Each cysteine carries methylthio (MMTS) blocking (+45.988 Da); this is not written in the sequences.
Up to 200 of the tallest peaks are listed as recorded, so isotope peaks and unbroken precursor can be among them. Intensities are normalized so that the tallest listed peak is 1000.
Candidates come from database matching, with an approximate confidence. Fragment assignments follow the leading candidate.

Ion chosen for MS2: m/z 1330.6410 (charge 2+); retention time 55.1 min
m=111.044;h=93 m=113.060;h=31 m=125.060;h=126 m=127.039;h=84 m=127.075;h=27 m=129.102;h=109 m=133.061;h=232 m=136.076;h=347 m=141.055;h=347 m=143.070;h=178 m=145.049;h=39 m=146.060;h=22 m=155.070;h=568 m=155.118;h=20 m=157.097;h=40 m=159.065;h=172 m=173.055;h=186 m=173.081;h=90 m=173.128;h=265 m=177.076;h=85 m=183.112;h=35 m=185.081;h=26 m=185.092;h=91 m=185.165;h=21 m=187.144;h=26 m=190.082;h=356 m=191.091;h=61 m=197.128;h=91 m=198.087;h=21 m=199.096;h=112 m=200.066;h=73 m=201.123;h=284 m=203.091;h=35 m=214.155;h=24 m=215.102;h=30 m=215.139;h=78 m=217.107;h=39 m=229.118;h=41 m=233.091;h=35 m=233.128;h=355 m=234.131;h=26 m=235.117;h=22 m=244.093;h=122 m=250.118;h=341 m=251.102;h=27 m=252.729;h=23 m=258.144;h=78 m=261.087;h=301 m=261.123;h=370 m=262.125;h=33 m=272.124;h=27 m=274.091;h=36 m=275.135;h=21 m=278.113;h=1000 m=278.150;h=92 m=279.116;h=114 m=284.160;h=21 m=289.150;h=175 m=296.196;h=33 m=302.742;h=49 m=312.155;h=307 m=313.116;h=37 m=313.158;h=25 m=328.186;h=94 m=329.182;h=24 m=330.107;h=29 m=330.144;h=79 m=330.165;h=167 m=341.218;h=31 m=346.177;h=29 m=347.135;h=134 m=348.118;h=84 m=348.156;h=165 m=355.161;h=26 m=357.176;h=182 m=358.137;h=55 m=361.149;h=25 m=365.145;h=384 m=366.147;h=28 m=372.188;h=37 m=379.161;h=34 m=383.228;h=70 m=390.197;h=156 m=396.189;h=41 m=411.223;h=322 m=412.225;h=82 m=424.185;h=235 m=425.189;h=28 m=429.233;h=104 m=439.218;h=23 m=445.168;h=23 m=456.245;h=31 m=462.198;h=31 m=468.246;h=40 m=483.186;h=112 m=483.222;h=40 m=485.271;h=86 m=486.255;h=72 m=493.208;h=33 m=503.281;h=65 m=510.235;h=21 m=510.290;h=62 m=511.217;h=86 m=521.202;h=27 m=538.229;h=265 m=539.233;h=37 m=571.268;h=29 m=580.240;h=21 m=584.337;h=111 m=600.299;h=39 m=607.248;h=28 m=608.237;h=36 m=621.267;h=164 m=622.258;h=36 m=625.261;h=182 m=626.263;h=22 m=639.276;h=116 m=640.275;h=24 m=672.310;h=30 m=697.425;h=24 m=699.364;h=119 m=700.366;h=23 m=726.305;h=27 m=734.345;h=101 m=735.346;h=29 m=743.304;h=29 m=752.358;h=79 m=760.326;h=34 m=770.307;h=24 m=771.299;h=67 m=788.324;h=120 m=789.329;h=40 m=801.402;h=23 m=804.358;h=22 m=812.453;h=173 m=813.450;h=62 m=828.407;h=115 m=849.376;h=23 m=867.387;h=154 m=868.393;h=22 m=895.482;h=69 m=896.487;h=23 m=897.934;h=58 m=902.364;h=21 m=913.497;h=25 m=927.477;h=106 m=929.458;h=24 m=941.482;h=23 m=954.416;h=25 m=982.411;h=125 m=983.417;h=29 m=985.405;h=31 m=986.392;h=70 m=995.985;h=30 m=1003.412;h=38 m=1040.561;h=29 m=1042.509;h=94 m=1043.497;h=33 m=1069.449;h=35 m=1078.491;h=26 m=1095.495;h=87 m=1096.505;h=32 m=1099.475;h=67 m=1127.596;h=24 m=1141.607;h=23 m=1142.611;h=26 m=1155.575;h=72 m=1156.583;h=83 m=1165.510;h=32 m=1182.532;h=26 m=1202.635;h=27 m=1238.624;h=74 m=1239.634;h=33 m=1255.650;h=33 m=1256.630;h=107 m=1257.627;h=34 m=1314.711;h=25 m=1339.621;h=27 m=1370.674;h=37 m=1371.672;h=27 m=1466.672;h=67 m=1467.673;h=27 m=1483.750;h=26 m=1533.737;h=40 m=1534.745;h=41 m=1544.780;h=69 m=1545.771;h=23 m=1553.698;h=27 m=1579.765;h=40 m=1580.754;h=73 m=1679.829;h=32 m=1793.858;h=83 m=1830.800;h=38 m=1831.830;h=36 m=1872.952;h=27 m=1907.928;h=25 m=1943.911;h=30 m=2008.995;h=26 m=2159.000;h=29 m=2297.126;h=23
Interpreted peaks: 133.061 y1 +N, 190.082 y2 +G, 289.150 y3 +V, 390.197 y4 +T, 503.281 y5 +L, 1544.780 y14, 1872.952 y17 +NTI, 278.113 b2 +NY, 365.145 b3 +S, 462.198 b4 +P, 625.261 b5 +Y, 788.324 b6 +Y, 902.364 b7 +N, 1003.412 b8 +T, 1830.800 b15, 1943.911 b16 +I, 173.055 y2-NH3, 272.124 y3-NH3, 372.188 y4-H2O, 485.271 y5-H2O, 486.255 y5-NH3, 600.299 y6-H2O, 699.364 y7-H2O, 812.453 y8-H2O, 261.087 b2-NH3, 347.135 b3-H2O, 348.118 b3-NH3, 445.168 b4-NH3, 607.248 b5-H2O, 608.237 b5-NH3, 770.307 b6-H2O, 771.299 b6-NH3, 985.405 b8-H2O, 986.392 b8-NH3, 1099.475 b9-NH3, 250.118 a2, 760.326 a6, 258.144 int(TVG), 312.155 int(TID-H2O), 328.186 int(IVD), 329.182 int(NTI), 330.144 int(YSP-H2O), 330.165 int(TID), 341.218 int(QIV), 348.156 int(YSP), 357.176 int(DQI), 361.149 int(YNT-H2O), 379.161 int(YNT), 424.185 int(PYY), 429.233 int(VDLT), 456.245 int(DQIV), 511.217 int(YSPY), 538.229 int(PYYN), 639.276 int(PYYNT), 752.358 int(PYYNTI), 136.076 imm(Y), 279.116 b2 isotope, 313.158 int(TID-H2O) isotope, 366.147 b3 isotope, 425.189 int(PYY) isotope, 539.233 int(PYYN) isotope, 626.263 b5 isotope, 640.275 int(PYYNT) isotope, 700.366 y7-H2O isotope, 789.329 b6 isotope, 813.450 y8-H2O isotope, 1545.771 y14 isotope
Best match: NYSPYYNTIDDLKDQIVDLTVGN (0.99)
PTMs: none; Chemical formula: C118H178N28O42; Calculated mass: 2659.2653 Da; Error: +0.8 ppm; Intensity explained: 47%; Backbone bonds with an ion: 15 of 22; Protein match: Keratin, type I cytoskeletal 9 (KRT9, P35527); Protein positions: 200-222; Peptide ends: one end was not made by the enzyme; Order taken from the database: N1-Y2, D10-Q15, V17-D18

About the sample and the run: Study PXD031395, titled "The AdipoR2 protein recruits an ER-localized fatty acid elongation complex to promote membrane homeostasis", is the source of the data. Species in the dataset: Caenorhabditis elegans and Homo sapiens. Recorded for this sample: strain: HEK293; material: cells; genotype: HA::AdipoR2 stable expression; extract: anti-HA immunoprecipitate; method: Q Exactive HF, HCD. The digest was prepared with trypsin. The method of fragmentation was HCD.